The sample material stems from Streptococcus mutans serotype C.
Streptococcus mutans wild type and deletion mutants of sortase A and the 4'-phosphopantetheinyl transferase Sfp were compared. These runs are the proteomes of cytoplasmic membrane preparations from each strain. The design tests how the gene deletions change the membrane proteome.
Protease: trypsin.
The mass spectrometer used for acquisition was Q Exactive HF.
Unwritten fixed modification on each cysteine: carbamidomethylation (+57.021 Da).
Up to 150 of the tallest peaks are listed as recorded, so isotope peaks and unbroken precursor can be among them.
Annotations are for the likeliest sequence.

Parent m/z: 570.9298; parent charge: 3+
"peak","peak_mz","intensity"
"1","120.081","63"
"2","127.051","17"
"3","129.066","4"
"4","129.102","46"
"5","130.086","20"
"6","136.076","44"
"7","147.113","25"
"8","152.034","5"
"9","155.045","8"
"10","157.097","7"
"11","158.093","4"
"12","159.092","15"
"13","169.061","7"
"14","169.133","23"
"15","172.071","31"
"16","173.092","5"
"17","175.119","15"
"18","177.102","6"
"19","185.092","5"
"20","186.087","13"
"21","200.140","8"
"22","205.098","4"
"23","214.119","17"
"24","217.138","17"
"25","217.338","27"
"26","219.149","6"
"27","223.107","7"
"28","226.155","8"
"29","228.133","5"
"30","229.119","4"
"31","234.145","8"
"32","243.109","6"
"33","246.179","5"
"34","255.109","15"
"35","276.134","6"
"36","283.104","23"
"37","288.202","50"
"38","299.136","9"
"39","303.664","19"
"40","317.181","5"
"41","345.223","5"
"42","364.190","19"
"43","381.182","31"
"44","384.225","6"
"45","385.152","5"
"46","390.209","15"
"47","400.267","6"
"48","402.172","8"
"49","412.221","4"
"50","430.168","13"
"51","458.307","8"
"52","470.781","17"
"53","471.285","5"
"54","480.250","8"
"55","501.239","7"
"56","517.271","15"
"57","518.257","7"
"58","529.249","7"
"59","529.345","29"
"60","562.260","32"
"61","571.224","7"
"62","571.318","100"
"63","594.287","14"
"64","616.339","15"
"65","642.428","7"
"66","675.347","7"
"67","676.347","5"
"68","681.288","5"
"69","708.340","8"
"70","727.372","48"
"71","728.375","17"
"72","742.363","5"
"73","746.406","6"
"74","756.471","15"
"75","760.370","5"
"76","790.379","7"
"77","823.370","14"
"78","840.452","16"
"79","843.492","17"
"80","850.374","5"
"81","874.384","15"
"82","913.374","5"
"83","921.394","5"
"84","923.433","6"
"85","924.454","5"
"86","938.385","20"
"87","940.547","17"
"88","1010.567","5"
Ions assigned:
147.113 → y1 +K
234.145 → y2 +S
381.182 → y3 +M[+15.9949]
480.250 → y4 +V
594.287 → y5 +N
708.340 → y6 +N
823.370 → y7 +D
938.385 → y8 +D
172.071 → b2 +GN
243.109 → b3 +A
129.102 → y1-H2O
130.086 → y1-NH3
317.181 → y3-CH4SO
874.384 → y8-CH4SO
155.045 → b2-NH3
283.104 → b4-NH3
430.168 → b5-NH3
529.249 → b6-NH3
276.134 → AGF internal
120.081 → imm. F
Proposed sequence: GNAGFVNLDDNNVM[+15.9949]SK (confidence 0.99)
Mods: oxidation on M14 | Molecular formula: C70H111N21O27S | Precursor mass error: -0.2 ppm | Matched intensity: 30% | Cleavages seen: 10 of 15 | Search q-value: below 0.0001 | Protein match: Maltose/maltodextrin ABC transporter, sugar-binding protein MalX (malX, Q8DT28) | Location: 225-240 | Organism: Streptococcus mutans | Observed mass: 1709.768 Da